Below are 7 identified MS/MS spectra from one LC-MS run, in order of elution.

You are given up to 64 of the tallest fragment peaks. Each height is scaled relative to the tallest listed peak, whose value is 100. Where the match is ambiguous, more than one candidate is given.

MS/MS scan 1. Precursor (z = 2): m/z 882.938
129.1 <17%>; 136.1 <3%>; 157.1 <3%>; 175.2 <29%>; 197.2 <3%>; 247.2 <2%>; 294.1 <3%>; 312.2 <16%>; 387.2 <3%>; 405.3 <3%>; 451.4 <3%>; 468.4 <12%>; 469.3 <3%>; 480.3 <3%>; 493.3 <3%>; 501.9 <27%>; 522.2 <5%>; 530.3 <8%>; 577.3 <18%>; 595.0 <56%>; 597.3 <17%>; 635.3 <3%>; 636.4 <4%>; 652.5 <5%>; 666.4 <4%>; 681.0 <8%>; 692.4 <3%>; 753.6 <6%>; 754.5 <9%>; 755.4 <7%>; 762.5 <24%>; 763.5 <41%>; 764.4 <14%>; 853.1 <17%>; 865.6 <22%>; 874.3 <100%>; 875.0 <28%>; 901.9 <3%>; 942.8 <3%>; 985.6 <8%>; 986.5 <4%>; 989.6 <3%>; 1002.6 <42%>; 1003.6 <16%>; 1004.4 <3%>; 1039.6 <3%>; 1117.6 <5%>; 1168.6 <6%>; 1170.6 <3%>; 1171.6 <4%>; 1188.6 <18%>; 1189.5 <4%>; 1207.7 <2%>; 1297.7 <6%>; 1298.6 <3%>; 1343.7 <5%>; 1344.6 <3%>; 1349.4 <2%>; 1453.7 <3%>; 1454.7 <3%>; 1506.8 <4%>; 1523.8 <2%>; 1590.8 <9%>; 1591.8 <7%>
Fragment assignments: y1 +R 175.2, y2 +H 312.2, y3 +R 468.4, y4 +E 597.3, y7 +YLE 1002.6, y7++ 501.9, y8 +D 1117.6, y9 +A 1188.6, y9++ 595.0, y10++ +D 652.5, y11++ +G 681.0, y12 +Y 1523.8, y12++ 762.5, b3 +KLY 405.3, b5 +GD 577.3, b7 +AD 763.5, b9 +YL 1039.6, b10 +E 1168.6, b11 +E 1297.7, b12 +R 1453.7, b13 +H 1590.8, y1-H2O 157.1, y2-H2O 294.1, y3-NH3 451.4, y7-NH3 985.6, y9-H2O 1170.6, y9-NH3 1171.6, y11-NH3 1343.7, y12-NH3 1506.8, b3-H2O 387.2, precursor-H2O++ 874.3, immonium Y 136.1, y3 isotope 469.3, b7 isotope 764.4, y7-NH3 isotope 986.5, y7 isotope 1003.6, y9 isotope 1189.5, b11 isotope 1298.6, y11-NH3 isotope 1344.6, b12 isotope 1454.7, b13 isotope 1591.8
Assignment: KLYGDADYLEERHR [very high, 99%]
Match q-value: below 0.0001 | Taxon: Homo sapiens

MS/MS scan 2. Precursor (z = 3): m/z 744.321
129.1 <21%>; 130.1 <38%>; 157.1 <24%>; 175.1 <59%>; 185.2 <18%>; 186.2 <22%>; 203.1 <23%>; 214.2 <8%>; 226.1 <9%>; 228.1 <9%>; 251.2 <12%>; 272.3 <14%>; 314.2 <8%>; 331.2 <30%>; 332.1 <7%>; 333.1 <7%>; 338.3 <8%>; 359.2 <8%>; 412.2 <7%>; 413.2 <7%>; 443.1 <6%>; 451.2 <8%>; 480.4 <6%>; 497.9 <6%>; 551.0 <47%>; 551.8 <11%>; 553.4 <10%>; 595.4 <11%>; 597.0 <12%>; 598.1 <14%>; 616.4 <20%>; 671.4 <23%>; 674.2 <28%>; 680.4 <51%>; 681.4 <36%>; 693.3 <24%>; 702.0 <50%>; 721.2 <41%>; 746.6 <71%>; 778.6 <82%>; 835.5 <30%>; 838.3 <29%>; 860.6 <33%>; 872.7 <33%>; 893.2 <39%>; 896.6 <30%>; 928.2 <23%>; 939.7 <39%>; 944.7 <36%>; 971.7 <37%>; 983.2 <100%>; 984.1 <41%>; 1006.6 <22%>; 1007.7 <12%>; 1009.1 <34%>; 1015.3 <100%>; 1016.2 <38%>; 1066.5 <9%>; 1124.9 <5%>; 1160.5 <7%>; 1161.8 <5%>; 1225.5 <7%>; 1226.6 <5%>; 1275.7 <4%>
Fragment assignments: y1 +R 175.1, y2 +R 331.2, y9++ 616.4, y12++ +PNL 778.6, y13++ +N 835.5, y14+++ +N 595.4, y15++ +A 928.2, y16++ +S 971.7, y17++ +S 1015.3, b2 +TT 203.1, b16++ 893.2, y1-H2O 157.1, y2-NH3 314.2, y8-H2O 1066.5, b2-H2O 185.2, b3-H2O 272.3, b4-H2O 359.2
Assignment: TTSSANNPNLM(+15.99)YQDECDRR [high, 90%]
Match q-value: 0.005 | Taxon: Homo sapiens

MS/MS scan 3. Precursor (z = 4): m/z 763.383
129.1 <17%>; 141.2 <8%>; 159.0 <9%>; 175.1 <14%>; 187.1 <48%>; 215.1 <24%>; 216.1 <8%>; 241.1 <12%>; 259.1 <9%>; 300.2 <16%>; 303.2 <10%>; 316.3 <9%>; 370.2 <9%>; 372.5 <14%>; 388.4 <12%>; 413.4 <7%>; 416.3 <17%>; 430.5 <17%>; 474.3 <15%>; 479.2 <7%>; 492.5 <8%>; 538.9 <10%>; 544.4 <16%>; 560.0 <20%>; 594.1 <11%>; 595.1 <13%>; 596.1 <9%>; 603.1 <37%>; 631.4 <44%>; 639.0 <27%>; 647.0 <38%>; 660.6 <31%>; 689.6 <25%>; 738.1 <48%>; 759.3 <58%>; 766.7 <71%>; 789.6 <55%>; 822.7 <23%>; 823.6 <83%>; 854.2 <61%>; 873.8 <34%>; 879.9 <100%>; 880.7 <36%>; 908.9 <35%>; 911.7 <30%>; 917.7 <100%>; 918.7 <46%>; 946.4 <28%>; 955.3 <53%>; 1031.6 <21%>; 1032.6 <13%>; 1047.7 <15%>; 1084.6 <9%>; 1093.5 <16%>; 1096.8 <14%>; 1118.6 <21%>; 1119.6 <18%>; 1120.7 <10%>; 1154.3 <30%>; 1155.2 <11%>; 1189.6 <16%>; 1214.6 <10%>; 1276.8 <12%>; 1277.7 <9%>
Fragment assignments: y1 +R 175.1, y2 +Q 303.2, y3 +L 416.3, y4 +K 544.4, y5 +S 631.4, y5++ 316.3, y9 1031.6, y10 +S 1118.6, y10++ 560.0, y11 +A 1189.6, y12 +S 1276.8, y12++ 639.0, y13++ +T 689.6, y14++ +P 738.1, y14+++ 492.5, y15++ +G 766.7, y16++ +N 823.6, y17++ +I 879.9, y24+++ 822.7, y26+++ +EE 908.9, b2 +DV 215.1, b10 1093.5, b12++ +KA 647.0, b22++ 1096.8, b23++ +D 1154.3, a2 187.1, a3 300.2, y7++ or b8-H2O++ 430.5, b9-H2O or y27+++ 946.4, precursor-H2O++++ 759.3, y9 isotope 1032.6, y10 isotope 1119.6, y12 isotope 1277.7
Assignment: DVIEEHGPSEKAINGPTSASGDDISKLQR [very high, 99%]
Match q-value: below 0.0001 | Taxon: Homo sapiens

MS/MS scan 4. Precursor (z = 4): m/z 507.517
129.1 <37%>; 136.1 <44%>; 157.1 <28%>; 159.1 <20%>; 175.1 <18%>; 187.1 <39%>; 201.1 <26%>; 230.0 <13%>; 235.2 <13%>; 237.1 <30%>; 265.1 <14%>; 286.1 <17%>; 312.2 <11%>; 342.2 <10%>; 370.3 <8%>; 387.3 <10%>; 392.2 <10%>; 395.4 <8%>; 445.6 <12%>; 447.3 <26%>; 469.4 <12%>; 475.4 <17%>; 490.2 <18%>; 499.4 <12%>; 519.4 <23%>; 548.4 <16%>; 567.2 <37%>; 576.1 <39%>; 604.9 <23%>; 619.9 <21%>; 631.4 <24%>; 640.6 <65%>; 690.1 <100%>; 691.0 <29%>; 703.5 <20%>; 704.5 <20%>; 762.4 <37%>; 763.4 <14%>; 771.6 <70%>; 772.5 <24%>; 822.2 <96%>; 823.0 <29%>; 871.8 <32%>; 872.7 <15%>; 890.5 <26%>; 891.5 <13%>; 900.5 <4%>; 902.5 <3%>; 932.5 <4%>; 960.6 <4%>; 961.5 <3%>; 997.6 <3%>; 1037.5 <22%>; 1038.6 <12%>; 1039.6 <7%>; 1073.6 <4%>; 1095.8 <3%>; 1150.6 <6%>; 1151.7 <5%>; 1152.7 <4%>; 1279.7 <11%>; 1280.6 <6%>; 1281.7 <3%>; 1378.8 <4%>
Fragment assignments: y1 +R 175.1, y4 +GKS 447.3, y7 +DAE 762.4, y8 +K 890.5, y9 +F 1037.5, y9++ 519.4, y10 +L 1150.6, y11 +E 1279.7, y11++ 640.6, y12 +V 1378.8, y12++ 690.1, y13++ +Y 771.6, y14++ +T 822.2, y14+++ 548.4, y15++ +V 871.8, b2 +VG 157.1, b3 +E 286.1, a2 129.1, y10++ or y5 576.1, y11-H2O++ or b6-H2O 631.4, immonium Y 136.1, y7 isotope 763.4, y8 isotope 891.5, y9 isotope 1038.6, y10 isotope 1151.7, y11 isotope 1280.6
Assignment: VGEVTYVELFKDAEGKSR [very high, 99%]
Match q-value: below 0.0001 | Taxon: Homo sapiens

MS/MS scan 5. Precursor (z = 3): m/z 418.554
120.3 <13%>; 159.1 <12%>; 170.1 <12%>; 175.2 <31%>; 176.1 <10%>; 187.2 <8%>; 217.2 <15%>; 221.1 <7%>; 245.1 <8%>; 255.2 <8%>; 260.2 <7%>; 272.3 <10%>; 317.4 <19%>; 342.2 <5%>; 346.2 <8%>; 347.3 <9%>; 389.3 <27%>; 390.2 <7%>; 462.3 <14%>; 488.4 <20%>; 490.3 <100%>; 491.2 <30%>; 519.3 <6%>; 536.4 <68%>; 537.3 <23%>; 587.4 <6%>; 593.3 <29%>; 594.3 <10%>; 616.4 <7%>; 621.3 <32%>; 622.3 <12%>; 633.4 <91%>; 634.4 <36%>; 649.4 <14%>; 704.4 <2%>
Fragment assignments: y1 +R 175.2, y3 +TL 389.3, y4 +F 536.4, y5 +P 633.4, y5++ 317.4, b4 490.3, b5 +M 621.3, y4-NH3 519.3, y5-NH3 616.4, a4 462.3, immonium F 120.3, y3 isotope 390.2, b4 isotope 491.2, y4 isotope 537.3, b5 isotope 622.3, y5 isotope 634.4
Assignment: RFDAMPFTLR [high, 90%]
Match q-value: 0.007 | Taxon: Homo sapiens

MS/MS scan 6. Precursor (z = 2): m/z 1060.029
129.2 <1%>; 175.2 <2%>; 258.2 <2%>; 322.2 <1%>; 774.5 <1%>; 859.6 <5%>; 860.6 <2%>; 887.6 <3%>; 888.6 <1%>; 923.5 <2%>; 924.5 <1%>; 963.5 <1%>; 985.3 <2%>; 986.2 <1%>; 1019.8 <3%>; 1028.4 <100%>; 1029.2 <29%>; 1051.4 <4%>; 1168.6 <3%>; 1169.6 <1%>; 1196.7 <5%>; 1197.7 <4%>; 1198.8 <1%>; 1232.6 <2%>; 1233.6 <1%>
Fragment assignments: y1 +R 175.2, y2 +M(+15.99) 322.2, y7 923.5, b7 774.5, b8 +L 887.6, b11 +PPD 1196.7, a8 859.6, a11 1168.6, b8 isotope 888.6, y7 isotope 924.5, b11 isotope 1197.7
Assignment: SRLFVGNLPPDITEEEM(+15.99)R [high, 90%]
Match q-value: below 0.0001 | Taxon: Homo sapiens

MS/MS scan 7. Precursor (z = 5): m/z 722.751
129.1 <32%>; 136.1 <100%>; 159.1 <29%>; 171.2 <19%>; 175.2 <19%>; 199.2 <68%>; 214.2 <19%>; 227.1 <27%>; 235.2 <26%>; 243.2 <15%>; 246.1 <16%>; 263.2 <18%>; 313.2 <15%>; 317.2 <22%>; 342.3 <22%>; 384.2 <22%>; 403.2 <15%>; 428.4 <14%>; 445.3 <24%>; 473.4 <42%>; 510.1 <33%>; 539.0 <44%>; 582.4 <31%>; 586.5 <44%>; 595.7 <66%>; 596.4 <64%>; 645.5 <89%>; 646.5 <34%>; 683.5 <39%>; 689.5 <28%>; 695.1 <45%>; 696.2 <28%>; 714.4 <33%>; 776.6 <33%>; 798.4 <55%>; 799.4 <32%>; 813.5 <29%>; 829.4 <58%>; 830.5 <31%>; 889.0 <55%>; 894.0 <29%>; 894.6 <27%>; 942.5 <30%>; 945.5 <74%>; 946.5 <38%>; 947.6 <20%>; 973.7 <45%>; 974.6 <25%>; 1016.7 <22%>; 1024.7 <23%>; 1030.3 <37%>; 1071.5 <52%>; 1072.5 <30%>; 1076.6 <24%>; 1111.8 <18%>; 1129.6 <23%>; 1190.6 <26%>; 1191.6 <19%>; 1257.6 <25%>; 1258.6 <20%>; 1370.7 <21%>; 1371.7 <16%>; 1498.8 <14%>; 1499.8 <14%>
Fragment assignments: y1 +R 175.2, y2 +A 246.1, y3 +A 317.2, y4 +Q 445.3, y5 +H 582.4, y6 +T 683.5, y6++ 342.3, y7 +D 798.4, y8 +F 945.5, y8++ 473.4, y9 +M 1076.6, y9++ 539.0, y10 +N 1190.6, y10++ 595.7, y11++ +V 645.5, y12++ +V 695.1, y13++ +Y 776.6, b3 +VFH 384.2, b7 714.4, b8 +D 829.4, b9 +I 942.5, b10 +E 1071.5, b11 +W 1257.6, b12 +L 1370.7, b13 +Q 1498.8, b17++ 973.7, b18++ +L 1030.3, y4-NH3 428.4, b19++ or y19-H2O++ 1111.8, immonium Y 136.1, immonium W 159.1, y7 isotope 799.4, b8 isotope 830.5, y8 isotope 946.5, b10 isotope 1072.5, y10 isotope 1191.6, b11 isotope 1258.6, b13 isotope 1499.8
Assignment: VFHGADSDIEWLQKDFGLYVVNMFDTHQAAR [very high, 99%]
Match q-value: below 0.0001 | Taxon: Homo sapiens

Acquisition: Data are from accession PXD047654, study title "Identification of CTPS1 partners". Sampled organism(s): Homo sapiens. Conditions of this sample: strain: HEK293T; material: cells; extract: GFP-Trap immunoprecipitate, on-bead tryptic digest. The peptides come from proteins digested with trypsin. Acquired on Orbitrap Fusion with HCD. The fragment scans are low resolution (about ±0.5 m/z).